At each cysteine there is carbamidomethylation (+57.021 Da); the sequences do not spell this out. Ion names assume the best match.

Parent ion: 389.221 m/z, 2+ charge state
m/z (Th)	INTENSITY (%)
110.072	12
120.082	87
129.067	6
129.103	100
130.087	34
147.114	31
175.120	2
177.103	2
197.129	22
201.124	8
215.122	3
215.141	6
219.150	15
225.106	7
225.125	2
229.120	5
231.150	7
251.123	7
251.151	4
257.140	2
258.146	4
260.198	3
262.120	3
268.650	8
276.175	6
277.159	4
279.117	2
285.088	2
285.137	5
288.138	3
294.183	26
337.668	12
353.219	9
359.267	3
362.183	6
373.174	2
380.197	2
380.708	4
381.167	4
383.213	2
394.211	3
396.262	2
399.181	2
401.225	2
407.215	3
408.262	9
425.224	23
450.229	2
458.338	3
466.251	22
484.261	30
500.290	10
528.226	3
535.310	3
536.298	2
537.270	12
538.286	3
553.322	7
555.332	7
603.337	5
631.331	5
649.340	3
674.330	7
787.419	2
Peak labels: 147.114: y1 +K, 294.183: y2 +F, 425.224: y3 +M, 553.322: y4 +K, 225.125: b2 +[Gln->pyro-Glu]-QI, 353.219: b3 +K, 484.261: b4 +M, 631.331: b5 +F, 129.103: y1-H2O, 130.087: y1-NH3, 276.175: y2-H2O, 407.215: y3-H2O, 535.310: y4-H2O, 536.298: y4-NH3, 268.650: y4-NH3 2+, 466.251: b4-H2O, 197.129: a2, 603.337: a5, 380.708: precursor-NH3 2+, 251.123: MF-CO internal, 279.117: MF internal, 120.082: imm F
Sequence: [Gln->pyro-Glu]-QIKMFK (confidence 0.90)
Mods: cyclisation to pyroglutamate on the N-terminus | Chemical formula: C37H60N8O8S | Theoretical neutral mass: 776.4255 Da | Share of listed intensity explained: 68% | Bond coverage: 4 of 5 | Observed mass: 776.427 Da | Stretches of unproven order: Q1-I2

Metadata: The sample comes from Homo sapiens. Proteolysis: trypsin. Peptides were fragmented with HCD.